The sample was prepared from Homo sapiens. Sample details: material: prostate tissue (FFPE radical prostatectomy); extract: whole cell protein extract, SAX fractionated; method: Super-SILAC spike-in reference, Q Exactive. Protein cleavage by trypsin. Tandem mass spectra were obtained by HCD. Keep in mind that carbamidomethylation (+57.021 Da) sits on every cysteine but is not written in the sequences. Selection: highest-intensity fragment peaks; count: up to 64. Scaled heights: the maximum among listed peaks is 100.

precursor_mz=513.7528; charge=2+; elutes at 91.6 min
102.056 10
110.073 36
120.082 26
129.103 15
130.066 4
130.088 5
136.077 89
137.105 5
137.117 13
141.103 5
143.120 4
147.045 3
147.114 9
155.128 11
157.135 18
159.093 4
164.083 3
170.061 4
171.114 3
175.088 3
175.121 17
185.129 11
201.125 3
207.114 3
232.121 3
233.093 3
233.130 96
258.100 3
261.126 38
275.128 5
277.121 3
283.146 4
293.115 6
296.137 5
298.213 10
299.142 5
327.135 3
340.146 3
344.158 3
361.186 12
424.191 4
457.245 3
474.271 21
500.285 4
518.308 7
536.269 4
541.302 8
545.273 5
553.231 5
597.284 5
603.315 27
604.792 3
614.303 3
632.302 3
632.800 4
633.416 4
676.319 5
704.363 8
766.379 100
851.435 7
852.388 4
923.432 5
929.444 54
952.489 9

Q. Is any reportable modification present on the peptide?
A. Modifications to report: none.

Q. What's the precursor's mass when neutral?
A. 1025.491 Da [(m/z − 1.00728) × 2].

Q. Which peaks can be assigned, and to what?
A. y1 175.121 | y3 361.186 | y4 474.271 | y5 603.315 | y6 766.379 | y7 929.444 | b2 261.126 | b3 424.191 | b4 553.231 | b7 852.388 | y3-NH3 344.158 | y4-NH3 457.245 | a2 233.130 | internal IG-CO 143.120 | internal IG 171.114 | internal YE 293.115 | internal YY-CO 299.142 | internal YY 327.135 | E immonium 102.056 | Y immonium 136.077

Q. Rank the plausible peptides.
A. PYYEIGER (99%)

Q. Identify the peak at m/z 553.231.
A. That peak, m/z 553.231, is b4: the first 4 residues (PYYE), charge 1+.

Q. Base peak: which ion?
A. The peak at m/z 766.379 is assigned to y6, which represents the last 6 residues (YEIGER), charge 1+.